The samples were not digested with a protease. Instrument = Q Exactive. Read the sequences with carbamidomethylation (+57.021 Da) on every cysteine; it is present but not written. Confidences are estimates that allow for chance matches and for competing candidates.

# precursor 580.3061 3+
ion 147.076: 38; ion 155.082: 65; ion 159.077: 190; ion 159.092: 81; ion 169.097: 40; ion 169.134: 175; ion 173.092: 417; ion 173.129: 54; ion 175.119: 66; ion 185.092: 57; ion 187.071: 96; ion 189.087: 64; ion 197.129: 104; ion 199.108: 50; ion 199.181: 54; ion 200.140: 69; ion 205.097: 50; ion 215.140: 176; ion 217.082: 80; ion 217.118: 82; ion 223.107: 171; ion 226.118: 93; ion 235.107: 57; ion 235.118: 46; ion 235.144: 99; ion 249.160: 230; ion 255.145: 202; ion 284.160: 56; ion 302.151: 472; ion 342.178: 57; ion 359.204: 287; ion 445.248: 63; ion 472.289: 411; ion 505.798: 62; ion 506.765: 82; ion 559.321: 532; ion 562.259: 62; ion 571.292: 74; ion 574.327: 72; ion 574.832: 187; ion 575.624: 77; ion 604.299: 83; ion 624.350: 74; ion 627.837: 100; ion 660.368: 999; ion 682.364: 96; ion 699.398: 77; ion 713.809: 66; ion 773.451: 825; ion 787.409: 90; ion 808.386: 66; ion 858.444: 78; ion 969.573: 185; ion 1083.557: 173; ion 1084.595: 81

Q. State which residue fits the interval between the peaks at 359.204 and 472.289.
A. Delta = 113.085; match: leucine or isoleucine (L/I) (residue mass 113.084).

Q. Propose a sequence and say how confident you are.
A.
1. SAFSYVDPVITSISPR [0.99]

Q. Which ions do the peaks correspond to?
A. 175.119 -> y1 | 359.204 -> y3 | 472.289 -> y4 | 559.321 -> y5 | 660.368 -> y6 | 773.451 -> y7 | 969.573 -> y9 | 1084.595 -> y10 | 159.077 -> b2 | 255.145 -> y2-NH3 | 342.178 -> y3-NH3 | 169.134 -> int. PV-CO | 185.092 -> int. SP | 189.087 -> int. TS | 197.129 -> int. PV | 215.140 -> int. IT | 235.107 -> int. FS

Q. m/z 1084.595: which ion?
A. That's y10 at m/z 1084.595, in other words the last 10 residues (DPVITSISPR), charge 1+.